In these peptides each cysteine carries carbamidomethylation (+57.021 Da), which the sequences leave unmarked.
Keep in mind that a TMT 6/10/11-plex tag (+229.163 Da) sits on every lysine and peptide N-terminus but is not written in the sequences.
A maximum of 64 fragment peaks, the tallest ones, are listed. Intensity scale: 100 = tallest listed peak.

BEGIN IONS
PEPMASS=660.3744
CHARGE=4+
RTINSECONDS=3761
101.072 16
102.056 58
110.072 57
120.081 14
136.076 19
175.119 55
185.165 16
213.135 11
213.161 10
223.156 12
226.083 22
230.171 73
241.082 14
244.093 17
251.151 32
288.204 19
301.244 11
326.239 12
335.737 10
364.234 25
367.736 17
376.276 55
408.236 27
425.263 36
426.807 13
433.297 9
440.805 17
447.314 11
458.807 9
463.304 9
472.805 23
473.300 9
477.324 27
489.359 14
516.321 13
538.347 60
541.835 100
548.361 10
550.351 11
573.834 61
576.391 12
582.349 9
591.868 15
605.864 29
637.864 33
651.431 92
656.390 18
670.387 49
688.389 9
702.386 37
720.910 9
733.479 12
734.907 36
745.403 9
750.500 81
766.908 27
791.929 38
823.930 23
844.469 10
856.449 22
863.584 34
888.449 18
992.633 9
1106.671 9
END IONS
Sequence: M(+15.99)KPISDQEENELVILHLR
P(correct): 0.99
Mods: oxidation on M1; Formula: C110[13C]8H198N28[15N]2O35S; Theoretical neutral mass: 2637.4566 Da; Precursor error: +4.5 ppm; Intensity explained: 61%
Explained peaks: Imm-Q (101.072), Imm-E (102.056), Imm-H (110.072), y1 (175.119), int LV-CO (185.165), y3++ (213.135), int LV (213.161), int LH-CO (223.156), whole tag (230.171), int DQ (244.093), int LH (251.151), y2 (288.204), int ILH (364.234), b2++ (367.736), y3-NH3 (408.236), y3 (425.263), int VILH (463.304), b4++ (472.805), b5++ (516.321), y4 (538.347), b6++ (573.834), b7++ (637.864), y5 (651.431), b8++ (702.386), y6-NH3 (733.479), y6 (750.500), b9++ (766.908), b10++ (823.930), y7 (863.584), b11++ (888.449), y8 (992.633), y9 (1106.671)

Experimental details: Sample source (organism): Mus musculus. Proteins were digested with trypsin. Acquired on Q Exactive HF.